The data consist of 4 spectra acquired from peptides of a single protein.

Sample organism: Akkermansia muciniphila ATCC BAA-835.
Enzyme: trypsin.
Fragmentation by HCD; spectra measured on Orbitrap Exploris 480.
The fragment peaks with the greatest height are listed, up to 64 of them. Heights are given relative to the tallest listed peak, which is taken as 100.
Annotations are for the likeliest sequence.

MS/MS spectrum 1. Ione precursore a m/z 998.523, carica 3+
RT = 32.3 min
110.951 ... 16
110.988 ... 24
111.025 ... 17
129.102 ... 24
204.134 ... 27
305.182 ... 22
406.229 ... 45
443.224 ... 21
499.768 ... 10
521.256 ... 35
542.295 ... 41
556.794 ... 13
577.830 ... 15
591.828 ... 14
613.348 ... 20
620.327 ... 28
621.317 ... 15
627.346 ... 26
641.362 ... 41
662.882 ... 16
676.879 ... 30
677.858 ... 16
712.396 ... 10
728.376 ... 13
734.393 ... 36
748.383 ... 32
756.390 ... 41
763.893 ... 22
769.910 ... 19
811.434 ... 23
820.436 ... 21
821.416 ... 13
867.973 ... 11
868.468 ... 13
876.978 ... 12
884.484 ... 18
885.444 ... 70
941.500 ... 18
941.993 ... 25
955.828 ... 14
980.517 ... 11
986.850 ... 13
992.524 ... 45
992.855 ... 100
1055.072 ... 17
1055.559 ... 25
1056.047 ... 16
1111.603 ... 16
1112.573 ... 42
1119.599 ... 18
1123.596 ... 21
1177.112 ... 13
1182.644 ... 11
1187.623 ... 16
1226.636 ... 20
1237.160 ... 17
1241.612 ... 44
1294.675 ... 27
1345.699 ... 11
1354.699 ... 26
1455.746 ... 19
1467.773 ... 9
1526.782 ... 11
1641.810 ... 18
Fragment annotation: 129.102 -> y_1-H2O+, 204.134 -> y_2+, 305.182 -> y_3+, 406.229 -> y_4+, 443.224 -> b_4+, 499.768 -> b_9++, 521.256 -> y_5+, 542.295 -> b_5+, 556.794 -> y_10++, 591.828 -> b_11++, 620.327 -> y_6+, 621.317 -> y_11++, 627.346 -> b_12++, 641.362 -> b_6+, 676.879 -> b_13++, 677.858 -> y_12++, 728.376 -> y_13++, 734.393 -> b_14++, 748.383 -> y_7+, 756.390 -> b_7+, 763.893 -> y_14++, 769.910 -> b_15++, 811.434 -> b_16-H2O++, 820.436 -> b_16++, 821.416 -> y_15++, 867.973 -> b_17-H2O++, 868.468 -> b_17-NH3++, 876.978 -> b_17++, 884.484 -> b_8+, 885.444 -> y_8+, 941.500 -> b_18++, 955.828 -> y_27+++, 980.517 -> b_9-H2O+, 992.524 -> precursor-H2O+++, 992.855 -> precursor-NH3+++, 1055.072 -> b_20++, 1111.603 -> b_10+, 1112.573 -> y_10+, 1119.599 -> y_21++, 1123.596 -> b_21++, 1177.112 -> y_22++, 1182.644 -> b_11+, 1187.623 -> b_22++, 1226.636 -> y_23++, 1237.160 -> b_23++, 1241.612 -> y_11+, 1294.675 -> b_24++, 1354.699 -> y_12+, 1455.746 -> y_13+, 1467.773 -> b_14+, 1526.782 -> y_14+, 1641.810 -> y_15+
Proposed sequence: KGQEVVDKNIAAVDATLENLHQVDTTGK (99%)

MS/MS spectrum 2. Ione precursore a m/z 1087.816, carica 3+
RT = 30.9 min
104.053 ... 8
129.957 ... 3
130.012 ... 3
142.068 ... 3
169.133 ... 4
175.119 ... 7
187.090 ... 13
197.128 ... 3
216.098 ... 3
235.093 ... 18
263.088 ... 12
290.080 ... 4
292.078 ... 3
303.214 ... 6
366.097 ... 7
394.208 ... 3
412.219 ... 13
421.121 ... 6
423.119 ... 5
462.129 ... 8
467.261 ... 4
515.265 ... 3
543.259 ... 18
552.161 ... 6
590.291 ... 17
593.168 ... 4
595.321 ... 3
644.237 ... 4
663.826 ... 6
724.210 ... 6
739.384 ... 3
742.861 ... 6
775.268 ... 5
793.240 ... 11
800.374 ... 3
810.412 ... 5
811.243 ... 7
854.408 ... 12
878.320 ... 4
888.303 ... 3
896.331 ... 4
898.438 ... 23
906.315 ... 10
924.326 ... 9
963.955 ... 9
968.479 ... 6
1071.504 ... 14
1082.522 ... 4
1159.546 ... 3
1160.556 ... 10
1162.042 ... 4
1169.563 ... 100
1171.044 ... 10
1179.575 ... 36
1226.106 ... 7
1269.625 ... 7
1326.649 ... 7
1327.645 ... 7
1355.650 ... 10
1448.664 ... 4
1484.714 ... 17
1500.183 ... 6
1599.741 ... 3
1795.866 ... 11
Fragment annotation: 104.053 -> Imm-M, 169.133 -> int PV-CO, 175.119 -> y_1+, 197.128 -> int PV, 216.098 -> int SQ, 235.093 -> a_2+, 263.088 -> b_2+, 290.080 -> int CGE, 292.078 -> int MCG, 303.214 -> y_2+, 366.097 -> b_3+, 412.219 -> int PVSQ, 421.121 -> int MCGE, 423.119 -> b_4+, 543.259 -> int PVSQM, 552.161 -> b_5+, 590.291 -> y_10++, 595.321 -> y_4+, 663.826 -> y_11++, 724.210 -> b_7+, 742.861 -> y_13++, 800.374 -> y_14++, 810.412 -> y_6+, 811.243 -> b_8+, 896.331 -> a_9+, 898.438 -> y_16++, 906.315 -> b_9-H2O+, 924.326 -> b_9+, 963.955 -> y_17++, 968.479 -> y_8+, 1071.504 -> y_19++, 1082.522 -> y_9+, 1160.556 -> y_21-H2O++, 1169.563 -> y_21++, 1179.575 -> y_10+, 1226.106 -> y_22++, 1269.625 -> y_23++, 1326.649 -> y_11+, 1327.645 -> y_11+ isotope, 1355.650 -> y_25++, 1448.664 -> y_27++, 1484.714 -> y_13+, 1500.183 -> y_28++, 1599.741 -> y_14+, 1795.866 -> y_16+
Proposed sequence: MMCGEGDSIPVSQMPVDGTFPNGTSQYEKR (99%)

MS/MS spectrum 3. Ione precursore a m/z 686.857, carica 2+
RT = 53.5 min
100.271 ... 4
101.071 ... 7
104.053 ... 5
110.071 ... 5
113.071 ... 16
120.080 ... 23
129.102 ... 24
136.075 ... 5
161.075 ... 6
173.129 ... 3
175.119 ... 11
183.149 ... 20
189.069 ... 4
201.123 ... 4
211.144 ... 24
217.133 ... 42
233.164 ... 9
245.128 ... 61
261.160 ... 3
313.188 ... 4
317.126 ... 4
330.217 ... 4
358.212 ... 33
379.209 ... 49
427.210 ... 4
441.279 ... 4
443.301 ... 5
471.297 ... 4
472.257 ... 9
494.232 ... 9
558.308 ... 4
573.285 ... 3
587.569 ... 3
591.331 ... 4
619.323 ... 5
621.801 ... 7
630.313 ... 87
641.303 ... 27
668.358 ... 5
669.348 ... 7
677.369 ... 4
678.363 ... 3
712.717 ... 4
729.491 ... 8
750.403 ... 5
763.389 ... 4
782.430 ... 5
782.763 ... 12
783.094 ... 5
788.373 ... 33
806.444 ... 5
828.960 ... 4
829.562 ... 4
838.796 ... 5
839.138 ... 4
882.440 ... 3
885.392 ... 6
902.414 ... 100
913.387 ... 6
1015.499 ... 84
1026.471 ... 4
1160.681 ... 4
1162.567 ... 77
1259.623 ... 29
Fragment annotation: 120.080 -> Imm-F, 175.119 -> y_1+, 183.149 -> a_2+, 211.144 -> b_2+, 217.133 -> int PF-CO, 233.164 -> int FI-CO, 245.128 -> int PF, 261.160 -> int FI, 330.217 -> a_3+, 358.212 -> b_3+, 379.209 -> y_3+, 443.301 -> a_4+, 471.297 -> b_4+, 472.257 -> int PFIN, 494.232 -> y_4+, 619.323 -> int PFINF, 621.801 -> y_10-NH3++, 630.313 -> y_10++, 641.303 -> y_5+, 788.373 -> y_6+, 885.392 -> y_7-NH3+, 902.414 -> y_7+, 1015.499 -> y_8+, 1162.567 -> y_9+, 1259.623 -> y_10+
Proposed sequence: IPFINFFDGFR (99%)

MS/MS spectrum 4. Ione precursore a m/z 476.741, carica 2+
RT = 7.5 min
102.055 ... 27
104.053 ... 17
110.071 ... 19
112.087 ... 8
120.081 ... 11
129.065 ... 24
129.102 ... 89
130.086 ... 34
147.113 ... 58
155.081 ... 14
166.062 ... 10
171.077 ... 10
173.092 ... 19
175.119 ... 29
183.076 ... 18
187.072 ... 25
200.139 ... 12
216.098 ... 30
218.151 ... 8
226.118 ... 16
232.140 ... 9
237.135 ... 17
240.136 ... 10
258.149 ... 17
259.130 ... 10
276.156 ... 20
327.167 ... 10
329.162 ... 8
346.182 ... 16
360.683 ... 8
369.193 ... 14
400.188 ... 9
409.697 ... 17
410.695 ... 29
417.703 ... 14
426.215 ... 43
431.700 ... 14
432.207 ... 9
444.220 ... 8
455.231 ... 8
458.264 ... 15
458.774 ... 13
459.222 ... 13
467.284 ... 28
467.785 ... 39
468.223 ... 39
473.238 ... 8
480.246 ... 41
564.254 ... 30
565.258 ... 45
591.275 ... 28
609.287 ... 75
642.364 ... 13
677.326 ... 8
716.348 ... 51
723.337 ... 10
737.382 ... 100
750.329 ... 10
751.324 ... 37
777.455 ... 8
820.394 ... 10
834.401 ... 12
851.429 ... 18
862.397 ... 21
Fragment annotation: 102.055 -> Imm-E, 120.081 -> Imm-F, 129.102 -> y_1-H2O+, 130.086 -> y_1-NH3+, 147.113 -> y_1+, 187.072 -> int EG, 216.098 -> b_2+, 259.130 -> y_2-NH3+, 276.156 -> y_2+, 327.167 -> b_3-NH3+, 360.683 -> y_6-NH3++, 369.193 -> y_6++, 417.703 -> y_7-NH3++, 426.215 -> y_7++, 468.223 -> precursor-NH3++, 473.238 -> b_4+, 480.246 -> y_4+, 591.275 -> y_5-H2O+, 609.287 -> y_5+, 677.326 -> b_6+, 737.382 -> y_6+, 834.401 -> y_7-NH3+, 851.429 -> y_7+
Proposed sequence: TNKEGFEK (99%)

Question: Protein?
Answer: Pyruvate flavodoxin/ferredoxin oxidoreductase domain protein (Amuc_0799, B2UQ98).

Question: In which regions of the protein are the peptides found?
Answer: IPFINFFDGFR (169-179), KGQEVVDKNIAAVDATLENLHQVDTTGK (606-633), MMCGEGDSIPVSQMPVDGTFPNGTSQYEKR (659-688), TNKEGFEK (1156-1163).

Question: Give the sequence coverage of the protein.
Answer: 6% of the protein: 77 of 1192 residues.